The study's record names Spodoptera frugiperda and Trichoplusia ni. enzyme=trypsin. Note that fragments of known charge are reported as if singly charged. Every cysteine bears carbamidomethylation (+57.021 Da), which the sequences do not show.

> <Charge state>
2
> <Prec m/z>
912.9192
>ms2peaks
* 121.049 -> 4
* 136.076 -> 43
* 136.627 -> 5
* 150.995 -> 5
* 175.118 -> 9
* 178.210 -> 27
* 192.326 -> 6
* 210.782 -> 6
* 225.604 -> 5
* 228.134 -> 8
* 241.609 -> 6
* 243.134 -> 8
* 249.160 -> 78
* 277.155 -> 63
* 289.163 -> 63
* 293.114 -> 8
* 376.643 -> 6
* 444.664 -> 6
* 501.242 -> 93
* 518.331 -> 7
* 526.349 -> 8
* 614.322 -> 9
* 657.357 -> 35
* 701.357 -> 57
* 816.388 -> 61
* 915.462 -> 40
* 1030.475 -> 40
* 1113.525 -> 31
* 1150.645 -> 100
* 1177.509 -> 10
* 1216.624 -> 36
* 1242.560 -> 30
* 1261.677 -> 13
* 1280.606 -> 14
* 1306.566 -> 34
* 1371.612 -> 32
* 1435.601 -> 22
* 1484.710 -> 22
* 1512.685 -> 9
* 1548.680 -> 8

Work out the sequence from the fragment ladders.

Precursor record: m/z 912.9192 | charge 2+ | neutral mass 1823.824 Da.

y-ion ladder, read starting at the C-terminus, from H2O plus a proton (19.018):
y1 175.118: +156.100 = R
y(n) 289.163: +114.045 = a gap consistent with N, or G + G
y(n) 501.242: +212.079 = a gap that may be D + P (this step gives no order)
y(n) 614.322: +113.080 = L/I
y(n) 701.357: +87.035 = S
y(n) 816.388: +115.031 = D
y(n) 915.462: +99.074 = V
y(n) 1030.475: +115.013 = D
y(n) 1177.509: +147.034 = M(+15.99)
y(n) 1306.566: +129.057 = E
y(n) 1435.601: +129.035 = E
y(n) 1548.680: +113.079 = L/I
The gap from the last y ion to the whole peptide (MH+) is 276.15, which corresponds to a gap that may be L/I + Y (this step gives no order)

The steps fix (276.15 Da)LEEM(+15.99)DVDSL(212.079 Da)(114.045 Da)R, where a mass stands for residues that they leave open. L stands for leucine or isoleucine, which have the same mass.

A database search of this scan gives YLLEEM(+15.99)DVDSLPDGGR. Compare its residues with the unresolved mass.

YL weighs 276.147, for the gap of 276.15.
PD weighs 212.080, for the gap of 212.079.
GG weighs 114.043, for the gap of 114.045.
The whole peptide comes to 1823.825 Da, against 1823.824 measured.

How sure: 99%
Matched peaks: 136.076 -> imm. Y, 175.118 -> y1+, 243.134 -> int. LE, 249.160 -> a2+, 277.155 -> b2+, 289.163 -> y3+, 501.242 -> y5+, 614.322 -> y6+, 701.357 -> y7+, 816.388 -> y8+, 915.462 -> y9+, 1030.475 -> y10+, 1177.509 -> y11+, 1242.560 -> y12-CH4SO+, 1306.566 -> y12+, 1435.601 -> y13+, 1548.680 -> y14+